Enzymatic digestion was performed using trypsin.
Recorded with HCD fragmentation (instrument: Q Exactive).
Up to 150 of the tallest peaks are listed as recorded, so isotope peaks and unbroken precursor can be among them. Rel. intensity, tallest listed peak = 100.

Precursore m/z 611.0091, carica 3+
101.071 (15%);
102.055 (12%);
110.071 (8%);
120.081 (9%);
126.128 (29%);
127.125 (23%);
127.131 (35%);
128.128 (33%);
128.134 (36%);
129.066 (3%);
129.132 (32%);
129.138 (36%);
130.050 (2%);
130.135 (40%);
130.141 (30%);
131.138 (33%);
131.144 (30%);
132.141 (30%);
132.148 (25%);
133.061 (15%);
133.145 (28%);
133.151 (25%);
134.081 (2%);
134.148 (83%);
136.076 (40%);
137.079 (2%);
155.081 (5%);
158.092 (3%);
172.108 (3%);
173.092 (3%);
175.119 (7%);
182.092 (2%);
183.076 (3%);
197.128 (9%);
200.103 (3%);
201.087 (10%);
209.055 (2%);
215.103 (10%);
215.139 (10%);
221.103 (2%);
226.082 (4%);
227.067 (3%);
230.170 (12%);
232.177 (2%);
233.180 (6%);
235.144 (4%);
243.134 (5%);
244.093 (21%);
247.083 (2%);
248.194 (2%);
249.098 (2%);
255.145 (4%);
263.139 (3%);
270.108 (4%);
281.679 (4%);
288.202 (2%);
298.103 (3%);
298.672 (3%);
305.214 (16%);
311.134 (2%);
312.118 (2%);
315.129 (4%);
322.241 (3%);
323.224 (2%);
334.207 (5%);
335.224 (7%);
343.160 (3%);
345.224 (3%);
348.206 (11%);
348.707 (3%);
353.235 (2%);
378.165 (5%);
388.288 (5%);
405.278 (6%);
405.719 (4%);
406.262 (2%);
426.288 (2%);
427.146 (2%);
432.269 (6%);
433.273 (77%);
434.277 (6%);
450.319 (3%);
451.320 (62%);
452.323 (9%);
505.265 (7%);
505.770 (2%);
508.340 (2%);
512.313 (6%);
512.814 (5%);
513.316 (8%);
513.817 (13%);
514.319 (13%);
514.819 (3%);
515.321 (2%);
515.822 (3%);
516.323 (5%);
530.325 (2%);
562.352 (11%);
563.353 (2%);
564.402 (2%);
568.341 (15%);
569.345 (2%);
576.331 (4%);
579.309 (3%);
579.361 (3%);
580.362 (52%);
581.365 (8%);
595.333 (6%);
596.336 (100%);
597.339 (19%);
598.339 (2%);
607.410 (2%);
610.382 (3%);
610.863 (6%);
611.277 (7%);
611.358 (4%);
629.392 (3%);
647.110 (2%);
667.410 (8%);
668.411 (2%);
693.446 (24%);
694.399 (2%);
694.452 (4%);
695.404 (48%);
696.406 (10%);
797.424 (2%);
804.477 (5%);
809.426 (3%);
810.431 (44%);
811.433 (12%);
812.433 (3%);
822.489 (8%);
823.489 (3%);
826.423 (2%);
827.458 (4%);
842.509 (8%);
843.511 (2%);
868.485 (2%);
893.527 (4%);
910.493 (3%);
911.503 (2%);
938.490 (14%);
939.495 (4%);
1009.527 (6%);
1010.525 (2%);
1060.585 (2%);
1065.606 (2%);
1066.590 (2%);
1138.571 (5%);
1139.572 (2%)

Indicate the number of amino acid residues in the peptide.
Length: 10 residues.

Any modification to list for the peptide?
Reportable modification: yes; a TMTpro tag on the N-terminus and a TMTpro tag on K10.

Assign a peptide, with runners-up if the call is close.
(+304.21)-QYVDQAELEK(+304.21) (prob. 0.99)

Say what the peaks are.
- y1, 451.32
- y2, 580.36
- y3, 693.45
- y4, 822.49
- y5, 893.53
- b1, 433.27
- b2, 596.34
- b3, 695.40
- b4, 810.43
- b5, 938.49
- b6, 1009.53
- b7, 1138.57
- y2-H2O, 562.35
- y2-H2O^2, 281.68
- y4-H2O, 804.48
- b2-NH3, 579.31
- a1, 405.28
- a2, 568.34
- a3, 667.41
- a5, 910.49
- int. QA-CO, 172.11
- int. AE-CO, 173.09
- int. AE-H2O, 183.08
- int. QA, 200.10
- int. AE, 201.09
- int. VD, 215.10
- int. EL-CO, 215.14
- int. YV-CO, 235.14
- int. EL, 243.13
- int. DQ, 244.09
- int. YV, 263.14
- int. DQA, 315.13
- int. VDQ, 343.16
- int. YVD, 378.17
- Imm-Q, 101.07
- Imm-E, 102.06
- Imm-Y, 136.08
- tag ion, 305.21
- reporter ion, 126.13
- reporter ion, 127.13
- reporter ion, 127.13
- reporter ion, 128.13
- reporter ion, 128.13
- reporter ion, 129.13
- reporter ion, 129.14
- reporter ion, 130.14
- reporter ion, 130.14
- reporter ion, 131.14
- reporter ion, 131.14
- reporter ion, 132.14
- reporter ion, 132.15
- reporter ion, 133.15
- reporter ion, 133.15
- reporter ion, 134.15
- Imm-Y 13C, 137.08
- b1 13C, 434.28
- y1 13C, 452.32
- y2-H2O 13C, 563.35
- a2 13C, 569.35
- y2 13C, 581.37
- b2 13C, 597.34
- b2 13C2, 598.34
- a3 13C, 668.41
- y3 13C, 694.45
- b3 13C, 696.41
- b4 13C, 811.43
- b4 13C2, 812.43
- y4 13C, 823.49
- a5 13C, 911.50
- b5 13C, 939.50
- b6 13C, 1010.53
- b7 13C, 1139.57

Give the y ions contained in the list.
y1, y2, y3, y4 and y5.

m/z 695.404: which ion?
Ion b3 is the peak at m/z 695.404: the first 3 residues (QYV), charge 1+.

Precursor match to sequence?
With a calculated m/z of 611.0080, the error comes to +1.9 ppm.